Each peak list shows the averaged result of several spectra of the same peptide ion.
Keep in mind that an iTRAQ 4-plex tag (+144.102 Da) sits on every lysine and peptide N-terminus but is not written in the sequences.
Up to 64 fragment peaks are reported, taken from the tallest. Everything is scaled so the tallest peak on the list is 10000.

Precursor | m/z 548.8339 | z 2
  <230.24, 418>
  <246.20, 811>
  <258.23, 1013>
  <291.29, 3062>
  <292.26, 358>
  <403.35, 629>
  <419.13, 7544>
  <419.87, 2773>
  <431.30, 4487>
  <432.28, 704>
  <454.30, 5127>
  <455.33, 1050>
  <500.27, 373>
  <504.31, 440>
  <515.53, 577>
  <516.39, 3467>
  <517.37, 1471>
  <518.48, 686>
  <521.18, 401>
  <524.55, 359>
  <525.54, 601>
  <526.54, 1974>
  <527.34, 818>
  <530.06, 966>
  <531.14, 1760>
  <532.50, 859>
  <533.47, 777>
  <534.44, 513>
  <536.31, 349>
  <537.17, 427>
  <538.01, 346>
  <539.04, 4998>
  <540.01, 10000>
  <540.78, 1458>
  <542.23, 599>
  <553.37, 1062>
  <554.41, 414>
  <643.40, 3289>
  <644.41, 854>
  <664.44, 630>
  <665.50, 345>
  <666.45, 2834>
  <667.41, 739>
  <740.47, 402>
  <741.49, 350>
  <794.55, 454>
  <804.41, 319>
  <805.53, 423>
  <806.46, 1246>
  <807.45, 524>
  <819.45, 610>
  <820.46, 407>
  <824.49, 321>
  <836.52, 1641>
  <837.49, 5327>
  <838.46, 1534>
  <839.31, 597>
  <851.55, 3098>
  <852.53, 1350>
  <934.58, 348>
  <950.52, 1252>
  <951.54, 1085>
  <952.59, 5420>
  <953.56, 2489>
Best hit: TGQIVYK
Estimated probability: 99%
Modified residues: only the fixed ones
Chemical formula: C45[13C]6H85N11[15N]2O13
Monoisotopic mass: 1095.6532 Da
Matched intensity: 41%
Order not fixed by the main ion series: none
Assigned peaks: 246.20: b1; 291.29: y1; 403.35: a3; 431.30: b3; 432.28: b3 iso1; 454.30: y2; 455.33: y2 iso1; 536.31: y3-NH3; 540.01: precursor-H2O^2+; 553.37: y3; 554.41: y3 iso1; 643.40: b5; 644.41: b5 iso1; 666.45: y4; 667.41: y4 iso1; 794.55: y5; 806.46: b6; 807.45: b6 iso1; 851.55: y6; 852.53: y6 iso1

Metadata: This one is from Arabidopsis thaliana. Fragmented by CID. Expect fragment mass errors of up to 0.5 m/z.